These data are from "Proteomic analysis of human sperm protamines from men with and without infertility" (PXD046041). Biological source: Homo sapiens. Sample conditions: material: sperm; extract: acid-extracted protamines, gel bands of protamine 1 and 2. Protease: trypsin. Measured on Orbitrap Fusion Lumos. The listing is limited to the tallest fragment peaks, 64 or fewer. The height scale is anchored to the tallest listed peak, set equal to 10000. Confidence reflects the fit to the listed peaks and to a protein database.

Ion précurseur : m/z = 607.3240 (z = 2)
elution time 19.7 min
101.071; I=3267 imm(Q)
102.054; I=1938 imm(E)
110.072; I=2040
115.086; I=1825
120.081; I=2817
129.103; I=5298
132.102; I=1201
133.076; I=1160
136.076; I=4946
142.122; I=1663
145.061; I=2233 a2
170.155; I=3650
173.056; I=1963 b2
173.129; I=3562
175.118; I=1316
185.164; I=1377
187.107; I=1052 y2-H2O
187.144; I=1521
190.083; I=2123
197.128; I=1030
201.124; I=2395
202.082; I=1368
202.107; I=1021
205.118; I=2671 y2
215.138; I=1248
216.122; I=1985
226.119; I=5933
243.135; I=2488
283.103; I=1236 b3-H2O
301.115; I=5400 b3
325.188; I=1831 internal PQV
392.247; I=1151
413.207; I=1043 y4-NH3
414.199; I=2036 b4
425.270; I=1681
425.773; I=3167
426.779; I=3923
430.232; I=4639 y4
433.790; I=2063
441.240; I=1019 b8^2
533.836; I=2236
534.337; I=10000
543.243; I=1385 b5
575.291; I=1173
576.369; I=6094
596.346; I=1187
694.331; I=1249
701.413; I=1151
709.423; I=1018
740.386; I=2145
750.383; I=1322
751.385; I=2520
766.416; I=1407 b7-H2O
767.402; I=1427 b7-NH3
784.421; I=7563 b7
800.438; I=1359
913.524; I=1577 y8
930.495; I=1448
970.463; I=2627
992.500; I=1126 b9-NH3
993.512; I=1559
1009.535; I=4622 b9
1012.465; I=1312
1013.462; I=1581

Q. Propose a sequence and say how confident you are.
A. DGQLEKLPQVS
Est. probability: 99%

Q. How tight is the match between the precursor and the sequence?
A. -1.3 ppm, based on a calculated m/z of 607.3248.